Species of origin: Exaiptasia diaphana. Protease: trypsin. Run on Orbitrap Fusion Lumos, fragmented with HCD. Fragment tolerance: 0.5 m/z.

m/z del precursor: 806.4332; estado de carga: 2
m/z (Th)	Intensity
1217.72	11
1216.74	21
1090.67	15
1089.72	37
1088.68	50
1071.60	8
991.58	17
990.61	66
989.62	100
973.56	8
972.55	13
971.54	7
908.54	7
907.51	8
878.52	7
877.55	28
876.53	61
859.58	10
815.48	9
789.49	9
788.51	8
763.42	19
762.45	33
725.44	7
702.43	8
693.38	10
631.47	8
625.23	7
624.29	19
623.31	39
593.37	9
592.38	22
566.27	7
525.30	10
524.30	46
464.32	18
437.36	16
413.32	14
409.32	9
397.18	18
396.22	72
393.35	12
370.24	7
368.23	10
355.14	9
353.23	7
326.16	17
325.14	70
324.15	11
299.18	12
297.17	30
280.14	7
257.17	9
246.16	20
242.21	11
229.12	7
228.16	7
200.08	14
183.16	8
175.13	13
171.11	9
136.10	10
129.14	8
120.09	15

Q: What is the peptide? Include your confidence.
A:
1. [-17.0265]-QNVAQVLNGIQAFAR [0.99]

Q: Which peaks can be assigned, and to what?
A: {"175.13": "y1", "246.16": "y2", "393.35": "y3", "464.32": "y4", "592.38": "y5", "762.45": "y7", "876.53": "y8", "989.62": "y9", "1088.68": "y10", "1216.74": "y11", "325.14": "b3", "396.22": "b4", "524.30": "b5", "623.31": "b6", "907.51": "b9", "228.16": "y2-H2O", "859.58": "y8-NH3", "971.54": "y9-H2O", "972.55": "y9-NH3", "1071.60": "y10-NH3", "297.17": "a3", "368.23": "a4", "120.09": "Imm-F", "397.18": "b4 isotope", "525.30": "b5 isotope", "593.37": "y5 isotope", "624.29": "b6 isotope", "763.42": "y7 isotope", "877.55": "y8 isotope", "973.56": "y9-NH3 isotope", "990.61": "y9 isotope", "1089.72": "y10 isotope", "1217.72": "y11 isotope"}

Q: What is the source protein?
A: Calponin-homology (CH) domain-containing protein (A0A913YXD0), residues 147 to 161 (shared; other genes: 1).

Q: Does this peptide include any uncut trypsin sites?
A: No site was missed.

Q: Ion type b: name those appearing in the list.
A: b3, b4, b5, b6 and b9.